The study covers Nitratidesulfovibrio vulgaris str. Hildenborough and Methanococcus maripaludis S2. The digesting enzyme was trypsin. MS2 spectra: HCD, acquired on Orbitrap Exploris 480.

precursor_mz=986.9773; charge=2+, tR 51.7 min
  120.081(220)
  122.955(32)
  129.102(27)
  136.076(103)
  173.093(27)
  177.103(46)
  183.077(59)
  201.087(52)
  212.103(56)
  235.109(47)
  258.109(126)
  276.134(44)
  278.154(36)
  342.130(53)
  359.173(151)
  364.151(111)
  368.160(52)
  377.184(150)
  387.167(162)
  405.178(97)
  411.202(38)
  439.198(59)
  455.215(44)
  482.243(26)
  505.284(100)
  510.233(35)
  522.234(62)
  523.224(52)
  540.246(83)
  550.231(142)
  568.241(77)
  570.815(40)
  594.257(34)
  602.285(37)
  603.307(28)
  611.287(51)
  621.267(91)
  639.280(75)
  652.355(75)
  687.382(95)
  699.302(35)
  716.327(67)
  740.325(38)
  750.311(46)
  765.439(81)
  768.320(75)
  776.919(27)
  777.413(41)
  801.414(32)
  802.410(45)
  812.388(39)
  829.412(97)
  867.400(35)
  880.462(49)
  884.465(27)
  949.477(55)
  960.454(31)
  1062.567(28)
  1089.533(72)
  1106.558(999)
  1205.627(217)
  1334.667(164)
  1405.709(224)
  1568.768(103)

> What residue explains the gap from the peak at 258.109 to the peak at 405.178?
The spacing of 147.069 matches phenylalanine (F), whose residue mass is 147.068.

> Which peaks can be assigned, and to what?
278.154 is y(2)+ +MK, 505.284 is y(4)+ +NL, 652.355 is y(5)+ +F, 765.439 is y(6)+ +L, 880.462 is y(7)+ +D, 1106.558 is y(9)+ +PE, 1205.627 is y(10)+ +V, 1334.667 is y(11)+ +E, 1405.709 is y(12)+ +A, 1568.768 is y(13)+ +Y, 201.087 is b(2)+ +EA, 258.109 is b(3)+ +G, 405.178 is b(4)+ +F, 568.241 is b(5)+ +Y, 639.280 is b(6)+ +A, 768.320 is b(7)+ +E, 129.102 is y(1)-H2O+, 1089.533 is y(9)-NH3+, 183.077 is b(2)-H2O+, 387.167 is b(4)-H2O+, 550.231 is b(5)-H2O+, 621.267 is b(6)-H2O+, 750.311 is b(7)-H2O+, 173.093 is a(2)+, 377.184 is a(4)+, 540.246 is a(5)+, 611.287 is a(6)+, 740.325 is a(7)+, 235.109 is int YA, 276.134 is int AGF, 342.130 is int PED, 359.173 is int NLM, 364.151 is int YAE, 368.160 is int GFY, 439.198 is int AGFY, 455.215 is int EVPE, 602.285 is int PEDLF, 716.327 is int PEDLFN, 120.081 is F immonium, 136.076 is Y immonium

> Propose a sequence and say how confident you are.
EAGFYAEVPEDLFNLMK [0.99]

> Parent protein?
Small ribosomal subunit protein uS15 (rps15, Q6LWX5, Methanococcus maripaludis), residues 77 to 93.

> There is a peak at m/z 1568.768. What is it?
m/z 1568.768 corresponds to y(13)+, i.e. the last 13 residues (YAEVPEDLFNLMK), charge 1+.

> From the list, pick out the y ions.
y2, y4, y5, y6, y7, y9, y10, y11, y12 and y13.